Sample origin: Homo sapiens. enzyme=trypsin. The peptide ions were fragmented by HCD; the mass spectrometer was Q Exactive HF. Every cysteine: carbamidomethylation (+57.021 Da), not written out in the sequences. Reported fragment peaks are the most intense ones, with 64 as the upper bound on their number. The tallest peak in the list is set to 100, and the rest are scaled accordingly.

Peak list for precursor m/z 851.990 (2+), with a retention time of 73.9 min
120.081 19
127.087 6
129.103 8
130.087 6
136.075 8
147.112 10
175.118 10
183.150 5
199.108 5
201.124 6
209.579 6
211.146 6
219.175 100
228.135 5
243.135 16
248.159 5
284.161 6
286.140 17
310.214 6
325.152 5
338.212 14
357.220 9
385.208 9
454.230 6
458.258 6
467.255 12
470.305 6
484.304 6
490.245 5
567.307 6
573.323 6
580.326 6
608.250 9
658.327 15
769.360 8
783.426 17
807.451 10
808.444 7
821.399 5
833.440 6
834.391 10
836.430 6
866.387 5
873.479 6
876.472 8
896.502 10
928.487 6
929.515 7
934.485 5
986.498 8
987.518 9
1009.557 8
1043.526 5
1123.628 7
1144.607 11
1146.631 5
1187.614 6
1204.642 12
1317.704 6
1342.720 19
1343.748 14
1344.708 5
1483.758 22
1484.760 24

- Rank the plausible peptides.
  1) (-17.03)-QLLELNLLGTYTLTK, probability 0.99

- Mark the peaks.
  y1-H2O at 129.103, y1-NH3 at 130.087, imm(Y) at 136.075, y1 at 147.112, y2 at 248.159, a3 at 310.214, b3 at 338.212, b4 at 467.255, b5 at 580.326, y7 at 783.426, b7 at 807.451, y8 at 896.502, y10 at 1123.628, b12 at 1342.720

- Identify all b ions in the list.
  b3, b4, b5, b7 and b12.

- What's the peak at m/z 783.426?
  m/z 783.426 is identified as y7, representing the last 7 residues (GTYTLTK), charge 1+.

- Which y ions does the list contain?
  y1, y2, y7, y8 and y10.

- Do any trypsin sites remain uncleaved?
  It has none.